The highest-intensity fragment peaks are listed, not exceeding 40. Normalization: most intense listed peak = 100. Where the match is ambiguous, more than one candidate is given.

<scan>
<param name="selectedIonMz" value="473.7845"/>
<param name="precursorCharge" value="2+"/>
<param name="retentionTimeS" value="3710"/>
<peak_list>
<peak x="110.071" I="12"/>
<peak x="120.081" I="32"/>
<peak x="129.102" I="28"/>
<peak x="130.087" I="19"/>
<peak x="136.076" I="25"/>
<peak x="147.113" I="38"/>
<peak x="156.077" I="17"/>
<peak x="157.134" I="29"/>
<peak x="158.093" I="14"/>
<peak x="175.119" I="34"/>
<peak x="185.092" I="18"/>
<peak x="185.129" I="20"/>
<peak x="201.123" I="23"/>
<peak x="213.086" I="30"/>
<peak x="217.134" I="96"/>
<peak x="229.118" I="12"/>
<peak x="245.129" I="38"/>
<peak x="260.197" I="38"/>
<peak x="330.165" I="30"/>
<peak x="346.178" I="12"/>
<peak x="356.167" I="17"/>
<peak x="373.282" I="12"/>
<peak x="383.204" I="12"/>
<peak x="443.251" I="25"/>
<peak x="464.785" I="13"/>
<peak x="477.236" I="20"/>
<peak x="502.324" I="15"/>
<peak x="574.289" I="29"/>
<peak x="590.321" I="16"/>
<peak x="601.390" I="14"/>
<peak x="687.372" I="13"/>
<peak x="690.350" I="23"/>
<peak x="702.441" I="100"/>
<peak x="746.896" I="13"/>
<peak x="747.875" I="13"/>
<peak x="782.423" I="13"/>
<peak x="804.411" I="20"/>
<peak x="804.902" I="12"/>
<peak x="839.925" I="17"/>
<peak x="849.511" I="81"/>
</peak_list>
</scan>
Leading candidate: ISMELILK (confidence 0.55); alternatively TEMVLLLK (confidence 0.35)
Different peptides fit this precursor.
Peak assignments for the first candidate: [(147.113, "y1"), (260.197, "y2"), (574.289, "b5"), (129.102, "y1-18"), (201.123, "b2"), (130.087, "y1-17"), (464.785, "prec-18^2"), (687.372, "b6"), (373.282, "y3")]

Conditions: The sample is from Moorella thermoacetica ATCC 39073. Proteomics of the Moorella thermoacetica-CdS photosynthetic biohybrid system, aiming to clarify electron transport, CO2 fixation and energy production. Sample details: strain: ATCC 39073. The peptides result from digestion with trypsin. Instrument = Orbitrap Fusion Lumos; fragmentation = HCD.